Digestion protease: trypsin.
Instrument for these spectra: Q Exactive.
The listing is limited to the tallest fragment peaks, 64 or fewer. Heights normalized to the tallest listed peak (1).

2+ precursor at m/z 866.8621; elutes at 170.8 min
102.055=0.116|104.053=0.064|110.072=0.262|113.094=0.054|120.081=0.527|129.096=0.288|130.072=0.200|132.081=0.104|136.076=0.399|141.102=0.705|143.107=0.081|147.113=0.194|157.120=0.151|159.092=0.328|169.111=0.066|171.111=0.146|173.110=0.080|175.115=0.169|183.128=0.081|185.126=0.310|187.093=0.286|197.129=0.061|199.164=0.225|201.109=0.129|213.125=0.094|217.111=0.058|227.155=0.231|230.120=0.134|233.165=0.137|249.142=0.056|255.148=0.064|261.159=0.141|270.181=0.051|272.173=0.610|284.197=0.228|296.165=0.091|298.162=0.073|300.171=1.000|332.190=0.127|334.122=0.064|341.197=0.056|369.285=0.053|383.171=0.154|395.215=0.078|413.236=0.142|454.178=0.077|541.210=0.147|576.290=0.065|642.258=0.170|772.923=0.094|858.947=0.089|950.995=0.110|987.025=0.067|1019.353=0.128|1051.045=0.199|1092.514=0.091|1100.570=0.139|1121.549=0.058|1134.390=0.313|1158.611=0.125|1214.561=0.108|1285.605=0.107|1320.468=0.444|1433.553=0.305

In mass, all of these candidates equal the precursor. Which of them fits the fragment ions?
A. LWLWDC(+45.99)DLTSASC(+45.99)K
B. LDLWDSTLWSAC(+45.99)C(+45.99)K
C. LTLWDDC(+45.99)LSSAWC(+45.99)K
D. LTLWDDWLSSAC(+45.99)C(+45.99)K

A, i.e. LWLWDC(+45.99)DLTSASC(+45.99)K. Matched ions (b and y): 8 for A, 1 for B, 1 for C and 1 for D.

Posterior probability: 99%
Peak annotations: 147.113 = y1, 159.092 = imm. W, 272.173 = a2, 300.171 = b2, 454.178 = y4, 541.210 = y5, 642.258 = y6, 1134.390 = y10, 1320.468 = y11, 1433.553 = y12